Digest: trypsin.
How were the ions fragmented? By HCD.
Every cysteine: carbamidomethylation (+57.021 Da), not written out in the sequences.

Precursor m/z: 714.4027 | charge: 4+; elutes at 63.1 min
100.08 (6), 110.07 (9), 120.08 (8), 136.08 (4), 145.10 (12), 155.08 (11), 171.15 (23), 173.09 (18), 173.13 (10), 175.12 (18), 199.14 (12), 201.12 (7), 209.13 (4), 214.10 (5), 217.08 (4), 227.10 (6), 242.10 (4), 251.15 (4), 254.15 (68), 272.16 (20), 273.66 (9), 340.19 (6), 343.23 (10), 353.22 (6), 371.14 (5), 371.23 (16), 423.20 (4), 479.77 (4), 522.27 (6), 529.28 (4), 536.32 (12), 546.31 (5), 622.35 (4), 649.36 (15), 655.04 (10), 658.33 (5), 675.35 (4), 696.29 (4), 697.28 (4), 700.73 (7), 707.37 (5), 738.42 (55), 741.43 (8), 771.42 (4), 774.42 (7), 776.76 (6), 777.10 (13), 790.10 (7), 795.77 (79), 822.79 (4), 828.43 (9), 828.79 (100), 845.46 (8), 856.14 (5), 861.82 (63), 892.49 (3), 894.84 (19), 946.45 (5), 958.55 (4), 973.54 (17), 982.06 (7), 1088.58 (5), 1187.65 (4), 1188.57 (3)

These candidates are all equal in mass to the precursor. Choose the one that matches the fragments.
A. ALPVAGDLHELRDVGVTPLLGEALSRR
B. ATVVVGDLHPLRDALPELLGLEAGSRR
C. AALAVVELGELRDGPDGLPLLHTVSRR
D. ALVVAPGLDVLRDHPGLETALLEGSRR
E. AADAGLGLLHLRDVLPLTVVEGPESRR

ATVVVGDLHPLRDALPELLGLEAGSRR, choice B.

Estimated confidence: very high
Fragment annotation: immonium H 110.07, a2 145.10, b2-H2O 155.08, int(VV-CO) 171.15, b2 173.09, int(TV-CO) 173.13, y1 175.12, int(VV) 199.14, int(TV) 201.12, int(PE) 227.10, int(LH) 251.15, b3-H2O 254.15, b3 272.16, y5(2+) 273.66, int(LPE) 340.19, a4 343.23, b4-H2O 353.22, b4 371.23, int(GDLH) 423.20, y9(2+) 479.77, y5-NH3 529.28, y10(2+) 536.32, y5 546.31, y12(2+) 649.36, y18(3+) 655.04, y6-NH3 658.33, y6 675.35, y19(3+) 700.73, y20(3+) 738.42, y14(2+) 741.43, y21(3+) 776.76, y21(3+)+i 777.10, y22(3+) 795.77, y8-NH3 828.43, y23(3+) 828.79, y8 845.46, y24(3+) 861.82, b9 892.49, y25(3+) 894.84, y9 958.55, y18-NH3(2+) 973.54, y18(2+) 982.06